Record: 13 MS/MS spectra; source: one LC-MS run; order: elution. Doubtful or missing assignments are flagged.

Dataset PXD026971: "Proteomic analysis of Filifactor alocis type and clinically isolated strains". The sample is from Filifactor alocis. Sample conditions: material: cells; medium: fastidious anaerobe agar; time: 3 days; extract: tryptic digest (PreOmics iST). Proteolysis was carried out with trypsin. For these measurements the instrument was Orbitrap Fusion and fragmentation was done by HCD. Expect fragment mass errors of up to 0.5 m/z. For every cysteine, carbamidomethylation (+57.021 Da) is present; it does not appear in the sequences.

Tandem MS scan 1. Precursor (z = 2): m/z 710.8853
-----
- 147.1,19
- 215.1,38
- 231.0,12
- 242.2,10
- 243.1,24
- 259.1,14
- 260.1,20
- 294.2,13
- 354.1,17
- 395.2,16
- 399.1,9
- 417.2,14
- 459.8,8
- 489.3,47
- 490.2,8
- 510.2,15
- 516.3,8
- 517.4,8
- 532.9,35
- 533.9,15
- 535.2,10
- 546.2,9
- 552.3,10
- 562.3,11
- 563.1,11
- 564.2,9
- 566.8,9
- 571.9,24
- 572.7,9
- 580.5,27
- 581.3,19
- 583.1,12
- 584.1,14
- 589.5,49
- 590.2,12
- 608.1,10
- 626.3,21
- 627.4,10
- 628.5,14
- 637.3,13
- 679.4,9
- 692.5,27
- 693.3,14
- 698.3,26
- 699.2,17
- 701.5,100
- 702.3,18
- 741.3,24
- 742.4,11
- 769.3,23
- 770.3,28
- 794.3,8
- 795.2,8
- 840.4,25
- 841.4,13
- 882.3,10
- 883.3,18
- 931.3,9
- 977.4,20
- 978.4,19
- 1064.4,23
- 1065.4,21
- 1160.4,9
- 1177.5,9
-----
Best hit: EILSHVDHTQLK as its M+1 isotope, high
Formula: C62H102N18O20; Measured neutral mass: 1419.756 Da (M+1 peak)
Peak annotations: 701.5 is precursor-H2O 2+; 589.5 is y10 2+; 489.3 is y4 or y8 2+; 215.1 is a2; 532.9 is y9 2+; 840.4 is y7; 243.1 is b2 or y2-NH3; 741.3 is y6; 1064.4 is y9; 626.3 is y5; 977.4 is y8; 260.1 is y2; 147.1 is y1; 841.4 is y7 M+1; 742.4 is y6 M+1; 562.3 is b5-H2O; 552.3 is a5; 627.4 is y5 M+1; 242.2 is y2-H2O; 679.4 is b6; 1177.5 is y10; 931.3 is b8; 794.3 is b7

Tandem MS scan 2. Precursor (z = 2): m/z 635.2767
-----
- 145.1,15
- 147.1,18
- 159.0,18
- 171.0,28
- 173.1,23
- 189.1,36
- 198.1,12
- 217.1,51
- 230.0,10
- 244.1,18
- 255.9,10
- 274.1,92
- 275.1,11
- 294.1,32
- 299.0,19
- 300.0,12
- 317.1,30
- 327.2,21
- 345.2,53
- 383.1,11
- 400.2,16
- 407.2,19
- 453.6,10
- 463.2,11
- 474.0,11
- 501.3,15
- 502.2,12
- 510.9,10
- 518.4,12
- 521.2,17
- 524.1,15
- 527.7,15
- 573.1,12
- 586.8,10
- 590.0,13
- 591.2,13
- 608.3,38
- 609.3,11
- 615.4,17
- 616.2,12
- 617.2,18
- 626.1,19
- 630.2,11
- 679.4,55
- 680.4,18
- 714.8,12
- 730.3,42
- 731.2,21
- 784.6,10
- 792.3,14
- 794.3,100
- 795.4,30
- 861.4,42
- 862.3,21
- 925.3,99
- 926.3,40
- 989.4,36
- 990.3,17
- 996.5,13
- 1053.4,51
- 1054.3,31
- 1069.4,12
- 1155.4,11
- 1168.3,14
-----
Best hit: TDGAMDASNLM(+15.99)K, high
Formula: C49H84N14O21S2; Measured neutral mass: 1268.539 Da
Peak annotations: 794.3 is y7; 925.3 is y8; 274.1 is b3; 679.4 is y6; 345.2 is b4; 1053.4 is y10; 217.1 is b2; 926.3 is y8 M+1; 608.3 is y5; 189.1 is a2; 294.1 is y2; 1054.3 is y10 M+1; 795.4 is y7 M+1; 317.1 is a4; 327.2 is b4-H2O; 407.2 is y3; 680.4 is y6 M+1; 147.1 is y1; 521.2 is y4; 591.2 is b6; 996.5 is y9; 573.1 is b6-H2O; 609.3 is y5 M+1; 463.2 is y8 2+

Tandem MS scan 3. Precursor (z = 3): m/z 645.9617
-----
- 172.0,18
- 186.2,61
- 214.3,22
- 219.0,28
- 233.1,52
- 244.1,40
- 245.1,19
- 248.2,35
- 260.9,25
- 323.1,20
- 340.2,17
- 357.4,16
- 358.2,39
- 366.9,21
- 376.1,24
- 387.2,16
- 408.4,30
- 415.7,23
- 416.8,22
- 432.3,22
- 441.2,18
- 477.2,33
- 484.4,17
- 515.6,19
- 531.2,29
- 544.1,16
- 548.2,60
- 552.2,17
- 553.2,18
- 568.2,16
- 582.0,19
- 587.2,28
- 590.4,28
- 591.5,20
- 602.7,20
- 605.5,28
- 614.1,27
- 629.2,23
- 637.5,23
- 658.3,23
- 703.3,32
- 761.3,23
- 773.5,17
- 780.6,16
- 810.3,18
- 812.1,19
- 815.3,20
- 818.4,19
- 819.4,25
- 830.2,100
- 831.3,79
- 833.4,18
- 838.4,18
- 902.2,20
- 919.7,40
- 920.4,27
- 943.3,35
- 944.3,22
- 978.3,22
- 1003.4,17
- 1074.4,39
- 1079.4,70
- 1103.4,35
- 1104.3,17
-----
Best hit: PYGNVNSTCIGDYHNPK, high
Formula: C83H122N24O28S; Measured neutral mass: 1934.863 Da
Peak annotations: 830.2 is y7; 233.1 is a2; 919.7 is y16 2+; 244.1 is y2; 358.2 is y3; 943.3 is y8; 1103.4 is y9; 248.2 is y4 2+; 477.2 is y4-H2O; 703.3 is y12 2+; 531.2 is b5; 658.3 is y5; 415.7 is y7 2+; 944.3 is y8 M+1; 815.3 is b8-H2O; 602.7 is y10 2+; 810.3 is y14 2+; 833.4 is b8; 552.2 is y9 2+; 1104.3 is y9 M+1; 387.2 is y6 2+

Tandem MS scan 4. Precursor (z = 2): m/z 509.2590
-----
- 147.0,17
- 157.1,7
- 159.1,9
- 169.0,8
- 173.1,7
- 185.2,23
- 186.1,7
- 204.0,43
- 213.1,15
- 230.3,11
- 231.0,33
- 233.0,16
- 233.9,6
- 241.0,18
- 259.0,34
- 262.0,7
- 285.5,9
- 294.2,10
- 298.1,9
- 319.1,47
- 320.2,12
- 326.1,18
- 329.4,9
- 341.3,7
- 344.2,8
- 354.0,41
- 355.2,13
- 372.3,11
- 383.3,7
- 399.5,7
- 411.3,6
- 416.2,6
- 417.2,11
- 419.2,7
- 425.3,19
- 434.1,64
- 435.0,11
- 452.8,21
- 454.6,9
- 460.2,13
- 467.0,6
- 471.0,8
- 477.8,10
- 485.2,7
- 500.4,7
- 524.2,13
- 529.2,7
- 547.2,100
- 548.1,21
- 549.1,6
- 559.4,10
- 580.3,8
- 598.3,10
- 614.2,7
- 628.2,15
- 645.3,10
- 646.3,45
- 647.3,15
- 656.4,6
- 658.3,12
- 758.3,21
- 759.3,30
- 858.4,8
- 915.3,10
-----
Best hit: EEIVLN(+0.98)DGK, high
Formula: C43H72N10O18; Measured neutral mass: 1016.503 Da
Peak annotations: 547.2 is y5; 434.1 is y4; 319.1 is y3; 646.3 is y6; 204.0 is y2; 354.0 is b3-H2O; 259.0 is b2; 231.0 is a2; 759.3 is y7; 548.1 is y5 M+1; 241.0 is b2-H2O; 147.0 is y1; 647.3 is y6 M+1; 355.2 is b3-H2O M+1; 435.0 is y4 M+1; 344.2 is a3; 529.2 is y5-H2O; 500.4 is precursor-H2O 2+; 416.2 is y4-H2O

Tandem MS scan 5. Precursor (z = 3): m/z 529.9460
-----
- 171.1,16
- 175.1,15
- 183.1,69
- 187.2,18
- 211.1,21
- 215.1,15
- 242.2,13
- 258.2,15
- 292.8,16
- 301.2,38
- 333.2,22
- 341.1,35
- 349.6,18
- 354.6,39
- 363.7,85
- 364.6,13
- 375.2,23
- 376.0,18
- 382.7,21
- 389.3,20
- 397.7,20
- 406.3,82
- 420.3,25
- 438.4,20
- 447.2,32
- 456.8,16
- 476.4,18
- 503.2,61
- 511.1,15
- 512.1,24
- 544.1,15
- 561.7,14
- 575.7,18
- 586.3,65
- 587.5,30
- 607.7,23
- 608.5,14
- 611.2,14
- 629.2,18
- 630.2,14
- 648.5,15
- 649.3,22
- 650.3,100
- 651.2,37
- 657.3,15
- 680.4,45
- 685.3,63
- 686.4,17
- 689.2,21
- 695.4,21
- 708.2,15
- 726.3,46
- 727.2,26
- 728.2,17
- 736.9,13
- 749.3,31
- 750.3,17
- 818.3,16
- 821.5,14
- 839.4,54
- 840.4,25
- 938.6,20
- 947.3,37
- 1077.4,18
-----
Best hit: PIYHTNIVM(+15.99)GIGEK, high
Formula: C71H114N18O21S; Measured neutral mass: 1586.816 Da
Peak annotations: 650.3 is y6; 363.7 is b6 2+; 183.1 is a2; 503.2 is y5; 839.4 is b7; 726.3 is b6; 651.2 is y6 M+1; 749.3 is y7; 727.2 is b6 M+1; 420.3 is b7 2+; 840.4 is b7 M+1; 375.2 is y7 2+; 607.7 is y11 2+; 333.2 is y3; 211.1 is b2; 689.2 is y12 2+; 938.6 is b8; 750.3 is y7 M+1; 657.3 is b12 2+; 511.1 is b4

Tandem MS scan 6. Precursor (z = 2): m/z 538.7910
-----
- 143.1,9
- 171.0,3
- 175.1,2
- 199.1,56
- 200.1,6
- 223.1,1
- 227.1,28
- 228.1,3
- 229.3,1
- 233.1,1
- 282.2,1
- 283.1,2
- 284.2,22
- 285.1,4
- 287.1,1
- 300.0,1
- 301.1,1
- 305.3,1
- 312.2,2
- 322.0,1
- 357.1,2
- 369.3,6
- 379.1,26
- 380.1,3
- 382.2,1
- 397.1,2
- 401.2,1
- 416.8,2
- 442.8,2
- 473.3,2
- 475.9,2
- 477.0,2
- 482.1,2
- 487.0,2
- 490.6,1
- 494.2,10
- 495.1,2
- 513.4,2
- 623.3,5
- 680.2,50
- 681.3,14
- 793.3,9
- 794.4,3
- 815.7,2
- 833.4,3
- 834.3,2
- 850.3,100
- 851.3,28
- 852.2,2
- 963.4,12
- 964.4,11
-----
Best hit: ILGIGEN(+0.98)GFR, high
Formula: C48H77N13O15; Measured neutral mass: 1075.567 Da
Peak annotations: 850.3 is y8; 199.1 is a2; 680.2 is y6; 227.1 is b2; 851.3 is y8 M+1; 379.1 is y3; 284.2 is b3; 963.4 is y9; 494.2 is y4; 793.3 is y7; 369.3 is a4; 623.3 is y5; 833.4 is y8-NH3; 380.1 is y3 M+1; 794.4 is y7 M+1; 416.8 is y8-H2O 2+; 175.1 is y1; 834.3 is y8-NH3 M+1; 495.1 is y4 M+1

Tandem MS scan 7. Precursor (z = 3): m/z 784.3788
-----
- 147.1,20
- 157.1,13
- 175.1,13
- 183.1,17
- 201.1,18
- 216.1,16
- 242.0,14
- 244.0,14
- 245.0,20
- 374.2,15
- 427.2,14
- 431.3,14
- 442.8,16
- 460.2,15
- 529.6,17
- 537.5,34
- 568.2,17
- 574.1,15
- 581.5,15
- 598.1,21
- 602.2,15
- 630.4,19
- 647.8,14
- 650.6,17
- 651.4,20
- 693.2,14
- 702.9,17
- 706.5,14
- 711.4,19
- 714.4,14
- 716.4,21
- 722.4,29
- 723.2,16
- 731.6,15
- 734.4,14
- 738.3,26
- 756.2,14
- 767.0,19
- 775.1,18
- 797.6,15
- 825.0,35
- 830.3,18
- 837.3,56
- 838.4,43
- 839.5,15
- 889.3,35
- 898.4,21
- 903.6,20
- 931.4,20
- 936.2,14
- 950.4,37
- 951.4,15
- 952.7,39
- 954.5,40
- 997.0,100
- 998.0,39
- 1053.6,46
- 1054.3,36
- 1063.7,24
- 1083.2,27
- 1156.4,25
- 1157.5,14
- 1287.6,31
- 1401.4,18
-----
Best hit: EDLSEEDAREIIIDANYAQR as its M+1 isotope, high
Formula: C98H156N28O39; Measured neutral mass: 2350.115 Da (M+1 peak)
Peak annotations: 997.0 is y17 2+; 837.3 is y7; 1053.6 is y18 2+; 950.4 is y8; 889.3 is b8 or y15 2+; 537.5 is y4; 1287.6 is b11; 722.4 is y6; 1063.7 is y9; 651.4 is y5; 245.0 is b2; 767.0 is y13 2+; 723.2 is y6 M+1; 731.6 is y12 2+; 574.1 is b5; 374.2 is y3; 951.4 is y8 M+1; 427.2 is b4-H2O; 157.1 is y1-H2O; 175.1 is y1

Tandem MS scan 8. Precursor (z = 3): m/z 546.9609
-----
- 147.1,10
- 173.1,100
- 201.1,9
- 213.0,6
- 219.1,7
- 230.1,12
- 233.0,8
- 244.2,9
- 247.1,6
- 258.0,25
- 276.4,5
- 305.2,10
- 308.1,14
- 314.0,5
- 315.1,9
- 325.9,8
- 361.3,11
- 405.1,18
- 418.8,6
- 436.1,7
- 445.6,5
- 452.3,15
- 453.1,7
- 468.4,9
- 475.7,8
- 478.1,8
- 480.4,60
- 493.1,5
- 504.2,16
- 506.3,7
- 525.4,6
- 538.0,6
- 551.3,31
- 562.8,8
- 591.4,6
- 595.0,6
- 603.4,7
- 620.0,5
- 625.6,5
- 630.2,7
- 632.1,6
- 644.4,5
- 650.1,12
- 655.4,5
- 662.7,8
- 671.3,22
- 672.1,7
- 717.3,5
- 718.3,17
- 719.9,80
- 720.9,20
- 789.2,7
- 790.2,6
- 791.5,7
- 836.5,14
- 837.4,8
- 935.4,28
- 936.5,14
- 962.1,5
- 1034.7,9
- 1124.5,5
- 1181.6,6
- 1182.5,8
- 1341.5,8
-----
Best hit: SIPCFVVDAVVHAPK, high
Formula: C75H119N19O20S; Measured neutral mass: 1637.861 Da
Peak annotations: 173.1 is a2; 719.9 is y13 2+; 480.4 is y13 3+; 551.3 is y5; 935.4 is y9; 671.3 is y12 2+; 452.3 is y4; 936.5 is y9 M+1; 836.5 is y8; 650.1 is y6; 361.3 is y7 2+; 147.1 is y1; 244.2 is y2; 1034.7 is y10; 315.1 is y3; 468.4 is y9 2+; 201.1 is b2; 662.7 is b12 2+ or y12-H2O 2+; 837.4 is y8 M+1; 1341.5 is y12; 325.9 is y6 2+; 1181.6 is y11; 418.8 is y8 2+; 591.4 is y11 2+

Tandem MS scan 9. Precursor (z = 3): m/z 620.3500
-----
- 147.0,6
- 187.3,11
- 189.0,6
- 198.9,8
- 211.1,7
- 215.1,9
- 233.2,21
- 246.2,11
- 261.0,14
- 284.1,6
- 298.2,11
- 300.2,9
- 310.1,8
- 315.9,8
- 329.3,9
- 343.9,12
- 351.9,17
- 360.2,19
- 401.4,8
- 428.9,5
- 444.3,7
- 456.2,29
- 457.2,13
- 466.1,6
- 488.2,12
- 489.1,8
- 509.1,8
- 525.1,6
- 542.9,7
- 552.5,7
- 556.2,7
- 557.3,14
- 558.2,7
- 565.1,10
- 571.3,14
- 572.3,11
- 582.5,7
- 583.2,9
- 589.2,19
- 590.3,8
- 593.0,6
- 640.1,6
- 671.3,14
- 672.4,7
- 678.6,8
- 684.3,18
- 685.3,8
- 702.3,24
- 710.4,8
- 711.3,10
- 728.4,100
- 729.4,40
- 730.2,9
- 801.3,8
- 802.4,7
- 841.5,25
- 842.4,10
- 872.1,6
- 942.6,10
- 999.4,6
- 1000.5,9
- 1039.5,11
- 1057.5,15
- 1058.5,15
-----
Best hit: M(+15.99)IVQTIVDTIGNTPIVK as its M+1 isotope, high
Formula: C82H144N20O26S; Measured neutral mass: 1858.028 Da (M+1 peak)
Peak annotations: 728.4 is y7; 729.4 is y7 M+1; 456.2 is y4; 841.5 is y8; 702.3 is b6; 360.2 is b3; 589.2 is b5; 684.3 is b6-H2O; 1057.5 is y10; 261.0 is b2; 671.3 is y6; 557.3 is y5; 571.3 is b5-H2O; 488.2 is b4; 1039.5 is y10-H2O; 246.2 is y2; 942.6 is y9; 842.4 is y8 M+1; 1000.5 is b9-NH3; 401.4 is b7 2+; 710.4 is y7-H2O; 509.1 is b9 2+; 590.3 is b5 M+1; 801.3 is b7; 672.4 is y6 M+1; 999.4 is b9-H2O; 147.0 is y1

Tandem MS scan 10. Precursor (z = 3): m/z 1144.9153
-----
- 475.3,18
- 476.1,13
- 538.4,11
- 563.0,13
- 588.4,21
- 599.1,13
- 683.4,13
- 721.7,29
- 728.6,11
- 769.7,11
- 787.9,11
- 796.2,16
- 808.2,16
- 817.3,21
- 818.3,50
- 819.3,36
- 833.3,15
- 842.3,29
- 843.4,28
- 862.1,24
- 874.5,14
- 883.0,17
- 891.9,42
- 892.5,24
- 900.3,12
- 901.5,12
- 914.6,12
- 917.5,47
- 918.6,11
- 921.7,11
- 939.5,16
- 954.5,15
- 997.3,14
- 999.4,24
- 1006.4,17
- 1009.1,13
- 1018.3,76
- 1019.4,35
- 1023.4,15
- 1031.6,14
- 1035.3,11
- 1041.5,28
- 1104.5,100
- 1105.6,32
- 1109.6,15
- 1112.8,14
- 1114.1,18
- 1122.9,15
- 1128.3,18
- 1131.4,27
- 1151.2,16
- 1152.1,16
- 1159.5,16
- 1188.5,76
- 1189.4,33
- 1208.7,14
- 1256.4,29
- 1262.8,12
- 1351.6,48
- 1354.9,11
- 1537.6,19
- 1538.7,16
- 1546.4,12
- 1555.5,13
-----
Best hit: RVSIGDAGSGVEQN(+0.98)ALQVLDAYGLTVDDISVNR, medium; RVSIGDAGSGVEQ(+0.98)NALQVLDAYGLTVDDISVNR, very low
The site of the modification is ambiguous.
Measured neutral mass: 3431.724 Da
Peak annotations (best match): 1018.3 is y9; 1188.5 is y11; 818.3 is y7; 1351.6 is y12; 917.5 is y8; 891.9 is b18 2+; 1019.4 is y9 M+1; 1189.4 is y11 M+1; 1256.4 is b13; 721.7 is b15 2+; 842.3 is b17 2+; 1041.5 is b21 2+; 1131.4 is y10; 999.4 is b11; 588.4 is y5; 1537.6 is y14; 1114.1 is b22-H2O 2+; 475.3 is y4; 1128.3 is b12; 883.0 is b18-H2O 2+; 1006.4 is b20 2+; 939.5 is y17 2+ or b19-H2O 2+; 1538.7 is y14 M+1; 833.3 is b17-H2O 2+; 1122.9 is b22 2+; 1031.6 is y19 2+; 1555.5 is b16; 900.3 is b10; 918.6 is y8 M+1

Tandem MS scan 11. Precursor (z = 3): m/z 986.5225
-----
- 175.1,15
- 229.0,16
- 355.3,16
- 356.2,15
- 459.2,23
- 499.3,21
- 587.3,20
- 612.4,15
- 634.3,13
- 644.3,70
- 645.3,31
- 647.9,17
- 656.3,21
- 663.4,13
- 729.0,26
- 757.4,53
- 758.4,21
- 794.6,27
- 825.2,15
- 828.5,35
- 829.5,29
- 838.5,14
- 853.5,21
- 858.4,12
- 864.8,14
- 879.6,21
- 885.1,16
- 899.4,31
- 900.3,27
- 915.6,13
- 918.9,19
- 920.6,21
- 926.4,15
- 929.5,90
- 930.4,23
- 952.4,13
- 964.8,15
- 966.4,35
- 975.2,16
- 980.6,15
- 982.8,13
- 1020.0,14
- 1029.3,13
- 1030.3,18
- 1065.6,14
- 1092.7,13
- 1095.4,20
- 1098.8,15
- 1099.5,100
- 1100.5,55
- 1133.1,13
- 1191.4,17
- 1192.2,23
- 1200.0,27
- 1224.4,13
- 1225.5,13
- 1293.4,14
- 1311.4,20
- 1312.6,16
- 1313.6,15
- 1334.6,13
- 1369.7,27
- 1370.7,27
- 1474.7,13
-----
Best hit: RAGITPEQIEESYIGNVLSAALGQNVAR as its M+1 isotope, high
Formula: C127H210N38O43; Measured neutral mass: 2956.546 Da (M+1 peak)
Peak annotations: 1099.5 is y11; 929.5 is b17 2+; 644.3 is y6; 1100.5 is y11 M+1; 757.4 is y7; 966.4 is b9; 828.5 is y8; 645.3 is y6 M+1; 899.4 is y9; 1370.7 is y14 M+1; 1369.7 is y14; 794.6 is b14 2+; 459.2 is y4; 499.3 is b5; 920.6 is b17-H2O 2+; 656.3 is b12 2+; 853.5 is b8; 758.4 is y7 M+1; 587.3 is y5; 1095.4 is b10; 1312.6 is y13; 1313.6 is y13 M+1; 175.1 is y1; 1474.7 is b13

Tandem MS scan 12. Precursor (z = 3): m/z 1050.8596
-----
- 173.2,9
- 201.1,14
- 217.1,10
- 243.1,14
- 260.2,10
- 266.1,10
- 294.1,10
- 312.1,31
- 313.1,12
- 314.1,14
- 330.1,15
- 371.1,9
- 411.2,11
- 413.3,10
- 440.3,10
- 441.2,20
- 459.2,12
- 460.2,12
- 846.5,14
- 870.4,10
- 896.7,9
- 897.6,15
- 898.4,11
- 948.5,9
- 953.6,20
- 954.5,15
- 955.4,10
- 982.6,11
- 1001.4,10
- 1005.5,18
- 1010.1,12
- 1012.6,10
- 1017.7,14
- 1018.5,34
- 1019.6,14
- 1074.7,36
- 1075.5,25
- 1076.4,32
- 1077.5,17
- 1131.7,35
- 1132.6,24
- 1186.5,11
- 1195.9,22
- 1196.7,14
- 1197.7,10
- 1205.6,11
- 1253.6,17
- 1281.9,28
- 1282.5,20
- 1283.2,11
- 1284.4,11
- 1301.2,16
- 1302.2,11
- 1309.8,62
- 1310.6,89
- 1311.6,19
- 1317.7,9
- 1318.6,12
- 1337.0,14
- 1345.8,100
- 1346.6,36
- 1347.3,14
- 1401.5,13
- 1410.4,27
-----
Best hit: ESLEAGGNEIIELTMDQLKACAGN(+0.98)TLELK as its M+2 isotope, low; ESLEAGGNEIIELTMDQLKACAGNTLELK as its M+3 isotope, very low; ESLEAGGN(+0.98)EIIELTMDQLKACAGNTLELK as its M+2 isotope, very low
Deamidation and a 13C precursor both add about 1 Da.
Measured neutral mass: 3149.557 Da (M+2 peak)
Peak annotations (best match): 1345.8 is y25 2+; 1310.6 is y24 2+; 1074.7 is y19 2+; 1131.7 is y20 2+; 1018.5 is y18 2+; 312.1 is b3-H2O; 1281.9 is y23 2+; 1410.4 is y26 2+; 441.2 is b4-H2O; 1253.6 is y22 2+; 330.1 is b3; 897.6 is y16 2+ or y25 3+; 846.5 is y8; 1318.6 is y12; 459.2 is b4; 1205.6 is y11; 870.4 is b9-NH3; 217.1 is b2; 260.2 is y2

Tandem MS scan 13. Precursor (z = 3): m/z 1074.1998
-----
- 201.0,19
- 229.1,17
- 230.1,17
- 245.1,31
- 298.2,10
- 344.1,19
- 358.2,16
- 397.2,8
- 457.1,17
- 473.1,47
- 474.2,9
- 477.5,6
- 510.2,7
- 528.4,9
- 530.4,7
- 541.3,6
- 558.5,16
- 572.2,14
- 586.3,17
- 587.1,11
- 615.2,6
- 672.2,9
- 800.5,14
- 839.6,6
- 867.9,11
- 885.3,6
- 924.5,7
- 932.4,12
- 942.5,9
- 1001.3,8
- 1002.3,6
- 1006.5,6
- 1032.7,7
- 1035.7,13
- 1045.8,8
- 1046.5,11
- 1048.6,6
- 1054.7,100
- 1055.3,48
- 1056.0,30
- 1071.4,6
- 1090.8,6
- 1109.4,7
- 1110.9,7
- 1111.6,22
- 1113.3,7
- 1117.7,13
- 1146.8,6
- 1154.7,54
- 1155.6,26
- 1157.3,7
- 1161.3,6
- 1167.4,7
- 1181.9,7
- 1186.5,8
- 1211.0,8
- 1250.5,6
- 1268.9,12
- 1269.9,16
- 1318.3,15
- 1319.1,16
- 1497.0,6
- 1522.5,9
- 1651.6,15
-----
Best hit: DIN(+0.98)ELVDLSIPFLVEQDLMTEEEANSKK, fairly high
Formula: C140H226N32O52S; Measured neutral mass: 3219.578 Da
Peak annotations: 1054.7 is y18 2+; 1154.7 is y20 2+; 473.1 is b4; 201.0 is a2; 344.1 is b3; 229.1 is b2; 586.3 is b5; 1318.3 is y23 2+; 1651.6 is y14; 800.5 is b7; 1035.7 is y9; 1268.9 is y22 2+; 932.4 is y16 2+; 474.2 is b4 M+1; 1522.5 is y13; 1045.8 is y18-H2O 2+; 1211.0 is y21 2+; 1110.9 is y19 2+; 530.4 is y5-NH3; 1497.0 is y26 2+